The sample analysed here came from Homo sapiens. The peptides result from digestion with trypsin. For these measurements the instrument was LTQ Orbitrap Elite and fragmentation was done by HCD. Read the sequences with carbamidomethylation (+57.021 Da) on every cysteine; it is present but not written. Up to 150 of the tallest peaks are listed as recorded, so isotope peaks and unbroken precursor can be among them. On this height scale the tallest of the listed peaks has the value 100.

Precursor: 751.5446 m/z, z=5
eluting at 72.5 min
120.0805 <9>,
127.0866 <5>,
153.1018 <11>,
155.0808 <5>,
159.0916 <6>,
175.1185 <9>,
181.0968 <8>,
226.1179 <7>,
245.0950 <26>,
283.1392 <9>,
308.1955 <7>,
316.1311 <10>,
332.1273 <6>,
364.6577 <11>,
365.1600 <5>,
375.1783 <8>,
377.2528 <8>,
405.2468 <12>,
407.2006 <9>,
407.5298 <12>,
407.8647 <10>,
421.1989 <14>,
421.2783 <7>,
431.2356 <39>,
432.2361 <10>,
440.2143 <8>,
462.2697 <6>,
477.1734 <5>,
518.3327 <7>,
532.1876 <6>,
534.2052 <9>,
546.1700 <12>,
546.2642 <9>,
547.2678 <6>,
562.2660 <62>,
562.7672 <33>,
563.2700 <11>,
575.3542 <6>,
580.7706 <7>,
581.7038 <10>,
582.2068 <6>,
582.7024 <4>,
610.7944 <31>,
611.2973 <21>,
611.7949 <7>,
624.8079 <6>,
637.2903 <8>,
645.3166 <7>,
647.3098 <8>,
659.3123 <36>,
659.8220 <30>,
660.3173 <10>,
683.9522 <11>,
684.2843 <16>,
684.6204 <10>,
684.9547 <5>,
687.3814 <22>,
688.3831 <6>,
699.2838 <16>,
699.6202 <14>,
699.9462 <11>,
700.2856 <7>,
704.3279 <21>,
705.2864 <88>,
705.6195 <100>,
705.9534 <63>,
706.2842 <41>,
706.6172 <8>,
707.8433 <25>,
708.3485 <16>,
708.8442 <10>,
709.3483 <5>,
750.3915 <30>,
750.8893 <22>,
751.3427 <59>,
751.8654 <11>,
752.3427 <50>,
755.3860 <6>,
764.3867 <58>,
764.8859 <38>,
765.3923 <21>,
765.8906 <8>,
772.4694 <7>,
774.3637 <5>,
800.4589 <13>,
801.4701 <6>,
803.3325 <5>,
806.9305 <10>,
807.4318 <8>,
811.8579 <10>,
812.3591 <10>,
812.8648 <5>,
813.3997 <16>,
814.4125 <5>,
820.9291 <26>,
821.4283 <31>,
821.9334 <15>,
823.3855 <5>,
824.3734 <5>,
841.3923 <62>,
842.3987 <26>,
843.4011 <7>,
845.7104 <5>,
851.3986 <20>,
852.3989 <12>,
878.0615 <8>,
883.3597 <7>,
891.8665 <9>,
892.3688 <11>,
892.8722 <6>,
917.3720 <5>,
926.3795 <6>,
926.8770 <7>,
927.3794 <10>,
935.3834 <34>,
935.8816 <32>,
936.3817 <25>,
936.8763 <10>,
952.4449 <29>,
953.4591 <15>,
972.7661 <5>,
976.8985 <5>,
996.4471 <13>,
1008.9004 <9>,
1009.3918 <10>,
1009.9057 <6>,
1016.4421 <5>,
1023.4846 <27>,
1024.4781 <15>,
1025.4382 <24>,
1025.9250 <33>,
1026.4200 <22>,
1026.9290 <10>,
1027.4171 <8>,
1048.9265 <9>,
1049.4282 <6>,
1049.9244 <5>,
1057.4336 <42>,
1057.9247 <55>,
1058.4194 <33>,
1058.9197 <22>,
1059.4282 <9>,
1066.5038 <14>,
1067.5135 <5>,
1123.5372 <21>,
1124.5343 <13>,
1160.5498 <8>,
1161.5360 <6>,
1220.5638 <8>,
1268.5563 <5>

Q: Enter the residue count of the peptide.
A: It contains 35 residues.

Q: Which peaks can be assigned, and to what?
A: 120.0805: imm F, 127.0866: internal-GP-28, 155.0808: internal-GP, 175.1185: y1, 226.1179: internal-PQ, 245.0950: internal-PM(ox), 283.1392: internal-PQG, 308.1955: internal-PPL, 316.1311: b6(2+), 332.1273: internal-PM(ox)S, 364.6577: b7(2+), 365.1600: b7(2+) iso1, 375.1783: b11(3+), 405.2468: internal-PPLP, 407.5298: b12(3+), 407.8647: b12(3+) iso1, 421.1989: b8(2+), 421.2783: internal-PPLL, 431.2356: y4, 432.2361: y4 iso1, 518.3327: internal-PPPLL, 534.2052: b5, 546.2642: y5, 547.2678: y5 iso1, 562.2660: b11(2+), 562.7672: b11(2+) iso1, 563.2700: b11(2+) iso2, 580.7706: y11(2+), 610.7944: b12(2+), 611.2973: b12(2+) iso1, 611.7949: b12(2+) iso2, 647.3098: y6, 659.3123: b13(2+), 704.3279: y7, 705.2864: y19(3+), 705.6195: y19(3+) iso1, 705.9534: y19(3+) iso2, 706.2842: y19(3+) iso3, 707.8433: b14(2+), 708.3485: b14(2+) iso1, 708.8442: b14(2+) iso2, 709.3483: b14(2+) iso3, 755.3860: b15-18(2+), 764.3867: b15(2+), 764.8859: b15(2+) iso1, 765.3923: b15(2+) iso2, 765.8906: b15(2+) iso3, 803.3325: y15-17(2+), 811.8579: y15(2+), 812.3591: y15(2+) iso1, 812.8648: y15(2+) iso2, 813.3997: a8, 820.9291: b16(2+), 821.4283: b16(2+) iso1, 821.9334: b16(2+) iso2, 823.3855: b8-18, 841.3923: b8, 842.3987: b8 iso1, 843.4011: b8 iso2, 851.3986: y8, 852.3989: y8 iso1, 883.3597: y16-17(2+), 891.8665: y16(2+), 892.3688: y16(2+) iso1, 892.8722: y16(2+) iso2, 926.3795: y17-18(2+), 926.8770: y17-18(2+) iso1, 927.3794: y17-18(2+) iso2, 935.3834: y17(2+), 935.8816: y17(2+) iso1, 936.3817: y17(2+) iso2, 936.8763: y17(2+) iso3, 952.4449: y9, 976.8985: y18-64(2+), 1008.9004: y18(2+), 1023.4846: y10, 1057.4336: y19(2+), 1066.5038: b10, 1067.5135: b10 iso1, 1123.5372: b11, 1124.5343: b11 iso1, 1160.5498: y11

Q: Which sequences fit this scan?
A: DHSHGPPLPQGPPPLLPM(ox)SCSSCQHATFGTN(deam)GAQR (confidence 0.95)

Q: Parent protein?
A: Histidine-rich glycoprotein (HRG, P04196), residues 305 to 339.

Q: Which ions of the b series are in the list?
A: b5, b6, b7, b8, b10, b11, b12, b13, b14, b15 and b16.

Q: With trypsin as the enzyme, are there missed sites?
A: No missed sites.

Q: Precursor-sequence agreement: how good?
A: The theoretical value, m/z 751.5449, yields a relative error of -0.4 ppm.